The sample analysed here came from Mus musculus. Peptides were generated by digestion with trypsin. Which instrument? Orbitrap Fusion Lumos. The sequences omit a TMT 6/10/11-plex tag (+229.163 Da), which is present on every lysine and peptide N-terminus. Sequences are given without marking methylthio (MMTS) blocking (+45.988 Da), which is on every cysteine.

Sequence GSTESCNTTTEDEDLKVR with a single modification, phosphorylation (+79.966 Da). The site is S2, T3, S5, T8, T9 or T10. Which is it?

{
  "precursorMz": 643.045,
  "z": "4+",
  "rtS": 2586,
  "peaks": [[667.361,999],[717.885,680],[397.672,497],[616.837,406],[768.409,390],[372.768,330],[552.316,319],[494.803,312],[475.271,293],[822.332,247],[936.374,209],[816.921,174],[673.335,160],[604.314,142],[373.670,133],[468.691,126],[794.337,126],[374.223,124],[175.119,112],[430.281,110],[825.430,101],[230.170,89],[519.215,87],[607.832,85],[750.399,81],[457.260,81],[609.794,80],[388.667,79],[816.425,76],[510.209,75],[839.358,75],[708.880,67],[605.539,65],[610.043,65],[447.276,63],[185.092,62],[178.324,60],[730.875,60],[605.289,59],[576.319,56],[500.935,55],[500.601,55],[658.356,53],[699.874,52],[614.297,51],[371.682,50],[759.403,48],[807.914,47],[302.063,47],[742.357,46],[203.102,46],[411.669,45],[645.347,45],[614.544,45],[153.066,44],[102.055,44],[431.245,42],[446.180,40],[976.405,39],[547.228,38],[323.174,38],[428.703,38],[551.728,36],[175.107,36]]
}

b3 at 475.271 and b4 at 604.314 can be explained by S5 but not by T3. Ion(s) b2 at 374.223, b3 at 475.271 and b4 at 604.314: match for S5, no match for S2. The evidence from y11²⁺ at 768.409 and y12²⁺ at 825.430 fits S5 and not T8. The site is S5, and the peptide is written GSTES[Phospho]CNTTTEDEDLKVR.

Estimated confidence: high
Peaks accounted for: 175.12 -> y1, 372.77 -> y4²⁺, 430.28 -> y5²⁺, 494.80 -> y6²⁺, 552.32 -> y7²⁺, 616.84 -> y8²⁺, 667.36 -> y9²⁺, 717.89 -> y10²⁺, 768.41 -> y11²⁺, 825.43 -> y12²⁺, 374.22 -> b2, 475.27 -> b3, 604.31 -> b4, 607.83 -> y8-H2O²⁺, 658.36 -> y9-H2O²⁺, 708.88 -> y10-H2O²⁺, 759.40 -> y11-H2O²⁺, 816.43 -> y12-H2O²⁺, 816.92 -> y12-NH3²⁺, 457.26 -> b3-H2O, 673.34 -> b5-H3PO4, 822.33 -> b6-H3PO4, 936.37 -> b7-H3PO4, 447.28 -> a3, 576.32 -> a4, 175.11 -> TT-CO internal, 185.09 -> TT-H2O internal, 203.10 -> TT internal, 102.06 -> imm E, 230.17 -> whole tag